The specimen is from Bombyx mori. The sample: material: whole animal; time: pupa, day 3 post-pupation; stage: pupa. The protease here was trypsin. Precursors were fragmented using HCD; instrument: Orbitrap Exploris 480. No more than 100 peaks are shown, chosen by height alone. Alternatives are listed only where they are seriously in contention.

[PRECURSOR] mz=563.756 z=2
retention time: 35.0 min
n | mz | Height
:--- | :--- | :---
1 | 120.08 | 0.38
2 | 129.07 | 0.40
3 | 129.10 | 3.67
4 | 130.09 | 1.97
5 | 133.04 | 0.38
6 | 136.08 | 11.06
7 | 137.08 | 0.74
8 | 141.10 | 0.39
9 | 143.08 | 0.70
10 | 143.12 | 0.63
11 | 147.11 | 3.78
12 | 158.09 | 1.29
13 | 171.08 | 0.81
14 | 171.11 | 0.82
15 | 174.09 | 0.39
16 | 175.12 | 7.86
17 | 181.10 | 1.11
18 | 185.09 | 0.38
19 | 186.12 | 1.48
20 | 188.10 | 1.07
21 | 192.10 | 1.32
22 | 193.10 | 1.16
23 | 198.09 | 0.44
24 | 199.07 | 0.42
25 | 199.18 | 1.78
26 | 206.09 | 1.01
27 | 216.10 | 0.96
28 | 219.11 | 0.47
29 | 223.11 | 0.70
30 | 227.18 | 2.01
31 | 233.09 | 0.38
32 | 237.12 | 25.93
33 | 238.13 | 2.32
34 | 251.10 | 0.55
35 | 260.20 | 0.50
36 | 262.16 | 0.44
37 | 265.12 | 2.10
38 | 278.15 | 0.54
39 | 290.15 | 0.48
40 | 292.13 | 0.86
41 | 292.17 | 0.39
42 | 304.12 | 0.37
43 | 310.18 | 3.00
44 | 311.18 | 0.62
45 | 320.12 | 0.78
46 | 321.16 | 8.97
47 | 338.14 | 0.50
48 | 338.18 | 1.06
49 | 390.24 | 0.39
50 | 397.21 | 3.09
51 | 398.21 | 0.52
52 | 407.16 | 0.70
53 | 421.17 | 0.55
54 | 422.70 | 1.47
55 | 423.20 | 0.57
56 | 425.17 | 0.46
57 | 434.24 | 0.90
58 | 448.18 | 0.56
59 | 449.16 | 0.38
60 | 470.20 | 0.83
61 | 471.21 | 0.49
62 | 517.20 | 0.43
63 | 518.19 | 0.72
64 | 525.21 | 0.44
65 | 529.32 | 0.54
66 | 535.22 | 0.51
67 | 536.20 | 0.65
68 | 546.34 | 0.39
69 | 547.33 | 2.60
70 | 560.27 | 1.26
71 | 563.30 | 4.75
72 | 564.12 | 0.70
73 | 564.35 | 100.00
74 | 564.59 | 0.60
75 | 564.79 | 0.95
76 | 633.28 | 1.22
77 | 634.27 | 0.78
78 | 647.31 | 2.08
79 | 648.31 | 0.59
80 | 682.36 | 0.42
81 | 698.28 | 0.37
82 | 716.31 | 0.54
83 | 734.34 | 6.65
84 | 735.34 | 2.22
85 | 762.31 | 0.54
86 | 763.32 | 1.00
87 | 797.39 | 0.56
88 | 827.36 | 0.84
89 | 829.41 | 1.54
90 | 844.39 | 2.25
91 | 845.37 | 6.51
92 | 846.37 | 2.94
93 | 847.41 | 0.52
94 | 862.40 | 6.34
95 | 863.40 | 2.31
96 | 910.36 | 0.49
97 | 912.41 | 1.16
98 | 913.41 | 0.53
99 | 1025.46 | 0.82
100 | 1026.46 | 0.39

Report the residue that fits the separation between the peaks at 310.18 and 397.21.
Peak-to-peak difference 87.03; matches serine (S), residue mass 87.03.

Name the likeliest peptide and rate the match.
TYQSSYSYK (99%)

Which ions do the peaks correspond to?
  237.12 a2
  136.08 Y immonium
  734.34 y6
  845.37 y7-NH3
  862.40 y7
  147.11 y1
  129.10 y1-H2O
  397.21 y3
  310.18 y2
  846.37 y7-NH3 isotope
  238.13 a2 isotope
  863.40 y7 isotope
  844.39 y7-H2O
  735.34 y6 isotope
  265.12 b2
  647.31 y5
  130.09 y1-NH3
  422.70 y7-H2O²⁺
  560.27 y4
  188.10 int(QS-CO)
  216.10 int(QS)
  292.13 int(YQ)
  1025.46 y8
  320.12 int(SSY-H2O)
  137.08 Y immonium isotope
  223.11 int(SY-CO)
  311.18 y2 isotope
  648.31 y5 isotope
  423.20 y7-H2O²⁺ isotope
  251.10 int(SY)
  398.21 y3 isotope
  338.14 int(SSY)
  425.17 int(SSYS)
  198.09 int(QS-H2O)
  1026.46 y8 isotope
  292.17 y2-H2O
  233.09 int(SY-H2O)

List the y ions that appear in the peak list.
y1, y2, y3, y4, y5, y6, y7 and y8.